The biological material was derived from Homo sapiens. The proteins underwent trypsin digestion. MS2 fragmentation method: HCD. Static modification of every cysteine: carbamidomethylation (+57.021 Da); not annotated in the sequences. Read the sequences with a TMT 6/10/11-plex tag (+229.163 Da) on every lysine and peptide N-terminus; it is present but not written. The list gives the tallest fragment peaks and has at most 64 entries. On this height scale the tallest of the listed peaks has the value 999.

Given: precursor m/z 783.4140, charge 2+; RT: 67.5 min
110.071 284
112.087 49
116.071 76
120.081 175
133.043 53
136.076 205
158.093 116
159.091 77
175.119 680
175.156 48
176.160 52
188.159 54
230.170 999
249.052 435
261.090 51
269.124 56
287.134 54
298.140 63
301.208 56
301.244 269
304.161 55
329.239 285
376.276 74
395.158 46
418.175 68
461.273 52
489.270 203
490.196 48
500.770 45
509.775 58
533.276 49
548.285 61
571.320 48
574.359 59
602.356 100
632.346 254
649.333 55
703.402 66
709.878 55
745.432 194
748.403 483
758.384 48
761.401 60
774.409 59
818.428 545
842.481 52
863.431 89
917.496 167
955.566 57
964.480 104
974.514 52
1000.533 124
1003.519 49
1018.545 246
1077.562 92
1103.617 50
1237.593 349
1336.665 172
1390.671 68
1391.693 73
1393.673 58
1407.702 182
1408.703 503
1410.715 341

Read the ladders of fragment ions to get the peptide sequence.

For the precursor at m/z 783.4140 in charge state 2+, the neutral mass is 1564.813 Da.

y series, C-terminal end first, starting from the mass of water plus a proton (19.018):
y1 175.119: +156.101 = R
y2 304.161: +129.042 = E
y4 548.285: +244.124 = a gap that could be F + P, or L/I + M
y5 649.333: +101.048 = T
y6 748.403: +99.070 = V
y7 863.431: +115.028 = D
y8 964.480: +101.049 = T
y9 1077.562: +113.082 = L/I
y10 1237.593: +160.031 = C(+57.02)
Last y ion to whole peptide (MH+): 328.23 = V with the terminal +229.16

Start at 1.007 (a proton) and follow the b series from the N-terminus:
b1 329.239: +328.232 = V with the terminal +229.16
b2 489.270: +160.031 = C(+57.02)
b3 602.356: +113.086 = L/I
b4 703.402: +101.046 = T
b5 818.428: +115.026 = D
b6 917.496: +99.068 = V
b7 1018.545: +101.049 = T

Together the steps give VCLTDVT(244.124 Da)ER, with each open stretch written as its mass. L stands for leucine or isoleucine, which have the same mass.

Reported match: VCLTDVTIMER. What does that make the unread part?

- IM: calculated 244.125, observed 244.124
Calculated mass 1564.816 Da; observed 1564.813 Da.

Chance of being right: 0.99
What each peak is: immonium R-NH3 = 112.087, immonium C(cam) = 133.043, y(1)-NH3 = 158.093, y(1) = 175.119, whole tag = 230.170, ME internal = 261.090, y(2)-NH3 = 287.134, a(1) = 301.244, y(2) = 304.161, b(1) = 329.239, y(3)-NH3 = 418.175, a(2) = 461.273, b(2) = 489.270, CLTD internal = 490.196, y(4) = 548.285, a(3) = 574.359, b(3) = 602.356, y(5) = 649.333, b(4) = 703.402, y(6) = 748.403, prec-H2O²⁺ = 774.409, b(5) = 818.428, y(7) = 863.431, b(6) = 917.496, y(8) = 964.480, b(7)-H2O = 1000.533, b(7) = 1018.545, y(9) = 1077.562, y(10) = 1237.593